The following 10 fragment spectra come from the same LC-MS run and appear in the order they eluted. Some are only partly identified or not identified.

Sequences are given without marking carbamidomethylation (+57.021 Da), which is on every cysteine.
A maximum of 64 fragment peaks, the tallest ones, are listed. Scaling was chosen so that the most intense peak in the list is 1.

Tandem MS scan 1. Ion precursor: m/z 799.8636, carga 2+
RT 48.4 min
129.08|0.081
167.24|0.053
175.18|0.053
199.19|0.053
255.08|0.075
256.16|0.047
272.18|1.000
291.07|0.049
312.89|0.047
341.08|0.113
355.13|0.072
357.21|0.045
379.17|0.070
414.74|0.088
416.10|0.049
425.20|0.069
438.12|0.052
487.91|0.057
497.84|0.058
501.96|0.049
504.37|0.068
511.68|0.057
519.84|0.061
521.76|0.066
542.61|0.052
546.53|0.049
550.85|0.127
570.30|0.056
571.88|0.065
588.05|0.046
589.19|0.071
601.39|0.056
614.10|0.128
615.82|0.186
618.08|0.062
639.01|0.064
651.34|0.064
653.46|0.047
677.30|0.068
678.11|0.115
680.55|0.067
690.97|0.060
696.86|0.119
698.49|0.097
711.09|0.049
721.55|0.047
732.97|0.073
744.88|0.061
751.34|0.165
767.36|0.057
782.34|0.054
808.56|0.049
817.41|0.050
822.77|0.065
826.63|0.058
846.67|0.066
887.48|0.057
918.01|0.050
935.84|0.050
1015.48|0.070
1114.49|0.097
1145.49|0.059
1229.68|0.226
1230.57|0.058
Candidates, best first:
1. PSSLTKTESNS[Phospho]DPR | 0.45
2. PSSLTKTES[Phospho]NSDPR | 0.25
3. PSSLTKT[Phospho]ESNSDPR | 0.20
4. PS[Phospho]SLTKTESNSDPR | 0.05
The site of the modification is ambiguous.
Protein: Polyamine transporter 4 (TPO4, Q12256); Position in protein: 2-15; Taxon: Saccharomyces cerevisiae
Explained peaks (best match): 167.24: b2-H2O; 175.18: y1; 272.18: y2 or b3; 357.21: a4; 570.30: y5-H3PO4; 614.10: b6; 698.49: b7-NH3; 887.48: y8-H3PO4; 1015.48: y9-H3PO4; 1114.49: b11-H3PO4; 1229.68: y11-H3PO4 or b12-H3PO4

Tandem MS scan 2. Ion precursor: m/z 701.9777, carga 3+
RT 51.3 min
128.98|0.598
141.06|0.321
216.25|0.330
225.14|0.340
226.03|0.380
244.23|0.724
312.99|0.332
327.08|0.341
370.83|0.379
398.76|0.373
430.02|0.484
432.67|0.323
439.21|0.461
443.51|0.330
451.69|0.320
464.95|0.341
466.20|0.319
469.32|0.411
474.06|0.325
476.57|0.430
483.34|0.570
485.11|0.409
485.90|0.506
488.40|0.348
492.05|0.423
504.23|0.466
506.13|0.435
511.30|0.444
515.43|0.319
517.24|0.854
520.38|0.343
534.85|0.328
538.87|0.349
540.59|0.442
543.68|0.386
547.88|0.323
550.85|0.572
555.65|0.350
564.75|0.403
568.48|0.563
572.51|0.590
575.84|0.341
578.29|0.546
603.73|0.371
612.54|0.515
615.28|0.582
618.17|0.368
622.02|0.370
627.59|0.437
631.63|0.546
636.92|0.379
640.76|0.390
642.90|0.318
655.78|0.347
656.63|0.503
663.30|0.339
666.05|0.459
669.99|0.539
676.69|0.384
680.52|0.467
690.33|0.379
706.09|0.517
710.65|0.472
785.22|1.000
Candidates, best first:
1. ANS[Phospho]PKKPSDGTGVSASDT[Phospho]PK | 0.30
2. ANSPKKPSDGTGVS[Phospho]ASDT[Phospho]PK | 0.05
3. ANSPKKPSDGTGVSAS[Phospho]DT[Phospho]PK | 0.05
4. ANSPKKPSDGT[Phospho]GVSASDT[Phospho]PK | 0.05
The site of the modification is ambiguous.
Explained peaks (best match): 244.23: y2; 578.29: b5; 785.22: y7

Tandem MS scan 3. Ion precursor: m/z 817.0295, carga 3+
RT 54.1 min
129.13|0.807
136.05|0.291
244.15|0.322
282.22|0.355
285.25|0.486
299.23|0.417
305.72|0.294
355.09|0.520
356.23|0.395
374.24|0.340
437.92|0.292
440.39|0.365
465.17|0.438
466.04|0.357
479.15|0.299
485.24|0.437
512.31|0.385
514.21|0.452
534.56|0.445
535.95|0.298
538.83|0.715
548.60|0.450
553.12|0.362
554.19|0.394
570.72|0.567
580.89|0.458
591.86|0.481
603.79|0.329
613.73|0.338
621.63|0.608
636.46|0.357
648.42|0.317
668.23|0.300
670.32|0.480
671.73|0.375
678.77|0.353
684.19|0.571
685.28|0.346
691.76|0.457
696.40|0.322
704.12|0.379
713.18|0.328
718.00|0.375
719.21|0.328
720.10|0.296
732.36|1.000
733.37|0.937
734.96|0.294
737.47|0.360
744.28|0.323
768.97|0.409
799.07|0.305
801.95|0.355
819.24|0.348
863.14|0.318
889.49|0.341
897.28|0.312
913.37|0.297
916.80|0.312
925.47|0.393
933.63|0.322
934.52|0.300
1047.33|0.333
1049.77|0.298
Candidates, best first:
1. KRPTS[Phospho]PS[Phospho]ISGSGSGGNSPSSSAGAR | 0.40
2. KRPT[Phospho]S[Phospho]PSISGSGSGGNSPSSSAGAR | 0.15
The site of the modification is ambiguous.
Explained peaks (best match): 285.25: b2; 374.24: y4; 668.23: y16^2+; 732.36: y8; 819.24: y9; 933.63: y10; 1047.33: y12

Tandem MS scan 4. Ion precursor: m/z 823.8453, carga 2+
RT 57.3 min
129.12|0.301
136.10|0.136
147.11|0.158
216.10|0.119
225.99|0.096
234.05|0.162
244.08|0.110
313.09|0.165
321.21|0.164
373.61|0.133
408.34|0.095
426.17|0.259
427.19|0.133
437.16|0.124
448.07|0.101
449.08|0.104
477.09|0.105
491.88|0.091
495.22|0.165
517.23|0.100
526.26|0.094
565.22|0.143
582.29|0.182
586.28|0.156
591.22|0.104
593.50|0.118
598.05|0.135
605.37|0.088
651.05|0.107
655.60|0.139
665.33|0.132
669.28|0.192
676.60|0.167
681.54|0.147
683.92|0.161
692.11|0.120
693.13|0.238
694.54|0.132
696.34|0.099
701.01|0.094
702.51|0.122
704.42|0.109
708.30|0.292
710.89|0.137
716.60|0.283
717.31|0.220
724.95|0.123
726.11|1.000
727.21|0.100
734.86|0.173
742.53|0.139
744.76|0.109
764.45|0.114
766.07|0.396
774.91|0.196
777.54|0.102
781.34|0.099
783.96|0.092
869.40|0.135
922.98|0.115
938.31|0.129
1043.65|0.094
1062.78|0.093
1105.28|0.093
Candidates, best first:
1. RSS[Phospho]IS[Phospho]STVSSSSSSK | 0.35
2. RSS[Phospho]ISS[Phospho]TVSSSSSSK | 0.25
3. RS[Phospho]SIS[Phospho]STVSSSSSSK | 0.10
4. RSSIS[Phospho]S[Phospho]TVSSSSSSK | 0.10
The site of the modification is ambiguous.
Explained peaks (best match): 129.12: a1; 147.11: y1; 216.10: a2 or y2-H2O; 234.05: y2; 244.08: b2; 313.09: b3-H3PO4; 321.21: y3; 408.34: y4; 426.17: b4-H3PO4 or y9-H2O^2+; 495.22: y5; 565.22: y6-NH3; 582.29: y6; 669.28: y7; 774.91: prec-H3PO4^2+; 781.34: b7-H3PO4; 869.40: y9

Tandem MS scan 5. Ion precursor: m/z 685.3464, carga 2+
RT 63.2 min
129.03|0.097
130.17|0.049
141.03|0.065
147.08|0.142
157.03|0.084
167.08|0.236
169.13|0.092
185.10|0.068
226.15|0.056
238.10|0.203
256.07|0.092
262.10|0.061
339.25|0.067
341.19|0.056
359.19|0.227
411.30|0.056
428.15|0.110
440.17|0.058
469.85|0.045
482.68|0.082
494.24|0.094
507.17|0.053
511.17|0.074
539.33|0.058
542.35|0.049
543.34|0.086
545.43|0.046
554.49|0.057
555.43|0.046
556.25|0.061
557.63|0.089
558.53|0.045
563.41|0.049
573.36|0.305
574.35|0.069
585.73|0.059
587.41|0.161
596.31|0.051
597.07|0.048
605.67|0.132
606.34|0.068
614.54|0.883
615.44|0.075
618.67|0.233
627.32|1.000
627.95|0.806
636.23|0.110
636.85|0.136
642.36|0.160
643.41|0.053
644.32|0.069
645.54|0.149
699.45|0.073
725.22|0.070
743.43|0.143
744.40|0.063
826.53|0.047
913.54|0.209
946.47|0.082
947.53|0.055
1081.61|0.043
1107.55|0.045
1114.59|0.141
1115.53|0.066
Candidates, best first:
1. RLSSVVTTS[Phospho]PDK | 0.85
2. RLSSVVTT[Phospho]SPDK | 0.15
The site of the modification is ambiguous.
Intensity explained: 33%; Backbone bonds with an ion: 7 of 11; Protein: Bud site selection protein 6 (BUD6, P41697); Position in protein: 345-356; Taxon: Saccharomyces cerevisiae
Explained peaks (best match): 129.03: a1 or y1-H2O; 147.08: y1; 262.10: y2; 339.25: b3-H2O; 341.19: y3-H2O; 359.19: y3; 428.15: y4-H3PO4; 507.17: y9^2+; 543.34: b5; 563.41: b11-H3PO4^2+; 627.32: y5; 636.85: prec-H3PO4^2+; 642.36: b6; 643.41: b6 isotope; 743.43: b7; 744.40: b7 isotope; 826.53: b8-H2O; 913.54: b9-H3PO4

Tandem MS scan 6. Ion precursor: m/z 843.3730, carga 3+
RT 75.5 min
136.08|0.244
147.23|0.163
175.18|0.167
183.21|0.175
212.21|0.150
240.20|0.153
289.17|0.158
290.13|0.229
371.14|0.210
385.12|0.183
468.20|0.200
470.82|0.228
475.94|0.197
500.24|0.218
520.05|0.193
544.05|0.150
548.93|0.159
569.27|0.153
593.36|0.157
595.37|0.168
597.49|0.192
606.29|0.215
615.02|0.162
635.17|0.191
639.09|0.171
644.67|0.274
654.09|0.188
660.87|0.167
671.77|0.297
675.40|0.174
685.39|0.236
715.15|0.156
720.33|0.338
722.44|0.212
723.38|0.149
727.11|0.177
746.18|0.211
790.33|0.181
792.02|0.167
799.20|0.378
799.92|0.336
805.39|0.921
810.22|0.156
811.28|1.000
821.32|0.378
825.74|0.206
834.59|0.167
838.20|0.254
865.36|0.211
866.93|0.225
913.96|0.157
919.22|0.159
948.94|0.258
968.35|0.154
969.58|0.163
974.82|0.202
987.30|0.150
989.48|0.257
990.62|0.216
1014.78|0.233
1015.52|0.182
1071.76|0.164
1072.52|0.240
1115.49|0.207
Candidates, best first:
1. RIDDANIS[Phospho]TFNENHTNSTENR | 0.55
2. RIDDANIST[Phospho]FNENHTNSTENR | 0.40
The site of the modification is ambiguous.
Protein: Uncharacterized vacuolar membrane protein YNL115C (YNL115C, P53925); Position in protein: 215-235; Taxon: Saccharomyces cerevisiae
Explained peaks (best match): 175.18: y1; 289.17: y2; 385.12: b3; 500.24: b4; 606.29: y5; 685.39: b6; 720.33: y6; 805.39: b14-H3PO4^2+; 821.32: y7; 1072.52: y9

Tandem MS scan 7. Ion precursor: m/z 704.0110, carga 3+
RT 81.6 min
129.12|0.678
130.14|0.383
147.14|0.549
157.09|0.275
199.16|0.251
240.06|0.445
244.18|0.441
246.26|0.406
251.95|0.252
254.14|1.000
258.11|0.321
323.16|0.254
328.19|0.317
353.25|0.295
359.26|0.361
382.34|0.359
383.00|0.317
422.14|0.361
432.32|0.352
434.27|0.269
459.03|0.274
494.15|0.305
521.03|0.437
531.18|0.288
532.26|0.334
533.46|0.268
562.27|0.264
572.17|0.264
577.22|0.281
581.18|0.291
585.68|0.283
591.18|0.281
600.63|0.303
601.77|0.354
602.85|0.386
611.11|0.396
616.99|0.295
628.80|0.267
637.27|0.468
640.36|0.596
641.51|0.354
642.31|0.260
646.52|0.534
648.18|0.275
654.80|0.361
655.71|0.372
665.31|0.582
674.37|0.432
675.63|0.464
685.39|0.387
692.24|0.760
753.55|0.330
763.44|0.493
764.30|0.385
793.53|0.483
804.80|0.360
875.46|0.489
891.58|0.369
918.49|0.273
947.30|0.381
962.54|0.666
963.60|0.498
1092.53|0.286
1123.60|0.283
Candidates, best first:
1. RPS[Phospho]VTAAQQESACEGVLVK | 0.80
2. RPSVT[Phospho]AAQQESACEGVLVK | 0.20
The site of the modification is ambiguous.
Protein: Alpha1-proteinase inhibitor-degradation deficient protein 37 (ADD37, Q03233); Position in protein: 77-95; Taxon: Saccharomyces cerevisiae
Explained peaks (best match): 129.12: a1 or y1-H2O; 147.14: y1; 246.26: y2; 254.14: b2; 323.16: b3-H3PO4; 359.26: y3; 382.34: b7^2+; 674.37: y12^2+ or b6-H2O; 692.24: b6; 763.44: b7; 875.46: y8; 962.54: y9; 963.60: y9 isotope

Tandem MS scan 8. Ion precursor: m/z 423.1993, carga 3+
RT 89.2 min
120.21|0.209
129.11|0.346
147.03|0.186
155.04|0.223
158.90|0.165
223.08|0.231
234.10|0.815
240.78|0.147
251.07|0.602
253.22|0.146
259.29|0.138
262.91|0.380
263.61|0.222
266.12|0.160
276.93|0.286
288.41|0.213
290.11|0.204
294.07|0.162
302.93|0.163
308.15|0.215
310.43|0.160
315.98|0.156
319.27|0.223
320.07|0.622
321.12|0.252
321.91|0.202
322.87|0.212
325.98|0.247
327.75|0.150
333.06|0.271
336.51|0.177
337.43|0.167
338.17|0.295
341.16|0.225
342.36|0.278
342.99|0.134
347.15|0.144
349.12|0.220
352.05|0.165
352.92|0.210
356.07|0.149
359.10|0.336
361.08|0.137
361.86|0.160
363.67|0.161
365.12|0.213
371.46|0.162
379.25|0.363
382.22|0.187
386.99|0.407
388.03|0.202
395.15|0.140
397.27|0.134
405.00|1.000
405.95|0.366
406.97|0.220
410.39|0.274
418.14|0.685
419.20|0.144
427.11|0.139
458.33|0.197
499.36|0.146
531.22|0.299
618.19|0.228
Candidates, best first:
1. LHGPFSLS[Phospho]DSK | 0.80
2. LHGPFS[Phospho]LSDSK | 0.15
The site of the modification is ambiguous.
Protein: DNA polymerase alpha subunit B (POL12, P38121); Position in protein: 119-129; Taxon: Saccharomyces cerevisiae
Explained peaks (best match): 120.21: immonium F; 129.11: y1-H2O; 147.03: y1; 223.08: a2; 234.10: y2; 251.07: b2; 290.11: b3-H2O; 308.15: b3; 320.07: b6^2+; 349.12: y3; 359.10: y6^2+; 405.00: b4; 405.95: b4 isotope; 418.14: y4-H3PO4; 419.20: y4-H3PO4 isotope

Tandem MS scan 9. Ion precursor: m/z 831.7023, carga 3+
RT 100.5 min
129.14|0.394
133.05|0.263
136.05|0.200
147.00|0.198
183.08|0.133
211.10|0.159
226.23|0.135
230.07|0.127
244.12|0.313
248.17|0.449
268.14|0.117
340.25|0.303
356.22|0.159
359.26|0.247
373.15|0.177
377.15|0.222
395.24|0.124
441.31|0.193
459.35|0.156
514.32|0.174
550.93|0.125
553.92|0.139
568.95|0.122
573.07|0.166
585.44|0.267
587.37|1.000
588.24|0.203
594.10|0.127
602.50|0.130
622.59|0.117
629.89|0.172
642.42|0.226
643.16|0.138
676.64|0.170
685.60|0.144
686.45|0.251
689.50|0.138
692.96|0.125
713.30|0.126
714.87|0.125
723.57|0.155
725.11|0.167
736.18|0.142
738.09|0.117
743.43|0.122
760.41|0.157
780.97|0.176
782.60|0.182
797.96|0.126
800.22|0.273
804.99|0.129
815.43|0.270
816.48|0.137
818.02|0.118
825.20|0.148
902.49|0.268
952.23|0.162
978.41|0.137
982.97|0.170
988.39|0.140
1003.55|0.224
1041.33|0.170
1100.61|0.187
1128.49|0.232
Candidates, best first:
1. DQETKESIT[Phospho]NS[Phospho]PTSEVPIETK | 0.40
2. DQETKES[Phospho]ITNS[Phospho]PTSEVPIETK | 0.35
3. DQET[Phospho]KESITNS[Phospho]PTSEVPIETK | 0.20
The site of the modification is ambiguous.
Protein: Pre-rRNA-processing protein FHL1 (FHL1, P39521); Position in protein: 34-54; Taxon: Saccharomyces cerevisiae
Explained peaks (best match): 129.14: y1-H2O; 147.00: y1; 244.12: b2; 248.17: y2; 373.15: b3; 377.15: y3; 550.93: y10^2+; 585.44: y11-H3PO4^2+; 587.37: y5; 588.24: y5 isotope; 642.42: y12-H3PO4^2+; 686.45: y6; 713.30: b6-H2O; 815.43: y7; 816.48: y7 isotope; 902.49: y8; 1003.55: y9; 1100.61: y10; 1128.49: b10-H3PO4

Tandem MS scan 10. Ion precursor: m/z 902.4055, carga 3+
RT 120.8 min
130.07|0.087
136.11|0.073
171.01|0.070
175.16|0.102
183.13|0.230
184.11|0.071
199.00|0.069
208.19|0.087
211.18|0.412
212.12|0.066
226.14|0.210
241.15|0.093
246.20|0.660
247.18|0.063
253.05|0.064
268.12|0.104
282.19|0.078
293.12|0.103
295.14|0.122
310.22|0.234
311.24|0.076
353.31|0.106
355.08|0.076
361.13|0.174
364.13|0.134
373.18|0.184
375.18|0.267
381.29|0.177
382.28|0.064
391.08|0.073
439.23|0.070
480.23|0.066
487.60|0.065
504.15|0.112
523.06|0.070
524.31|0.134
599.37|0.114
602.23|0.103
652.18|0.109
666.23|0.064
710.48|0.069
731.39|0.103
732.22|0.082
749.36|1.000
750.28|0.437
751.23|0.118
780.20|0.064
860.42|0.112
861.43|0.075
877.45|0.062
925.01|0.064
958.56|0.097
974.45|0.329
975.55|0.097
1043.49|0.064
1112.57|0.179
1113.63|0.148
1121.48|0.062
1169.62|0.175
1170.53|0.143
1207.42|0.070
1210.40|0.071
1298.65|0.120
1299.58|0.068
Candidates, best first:
1. VAPLVYEEENFEGSS[Phospho]PQPQYDAR | 0.80
2. VAPLVYEEENFEGS[Phospho]SPQPQYDAR | 0.15
The site of the modification is ambiguous.
Protein: [PSI+] induction protein 2 (PIN2, Q12057); Position in protein: 180-202; Taxon: Saccharomyces cerevisiae
Explained peaks (best match): 136.11: immonium Y; 171.01: b2; 175.16: y1; 246.20: y2; 268.12: b3; 353.31: a4; 361.13: y3; 375.18: y6^2+; 381.29: b4; 382.28: b4 isotope; 439.23: y7^2+; 480.23: b5; 524.31: y4; 652.18: y5; 731.39: y6-H2O; 749.36: y6; 750.28: y6 isotope; 860.42: y7-NH3; 861.43: y7-NH3 isotope; 877.45: y7; 958.56: y16-H2O^2+; 974.45: y8; 975.55: y8 isotope; 1043.49: y9-H3PO4

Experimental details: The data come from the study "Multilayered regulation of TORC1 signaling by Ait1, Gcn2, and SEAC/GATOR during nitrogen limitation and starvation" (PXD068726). The sample comes from Saccharomyces cerevisiae. The enzyme used for digestion was trypsin. The instrument was Orbitrap Fusion Lumos. Fragment m/z values are accurate only to about 0.5.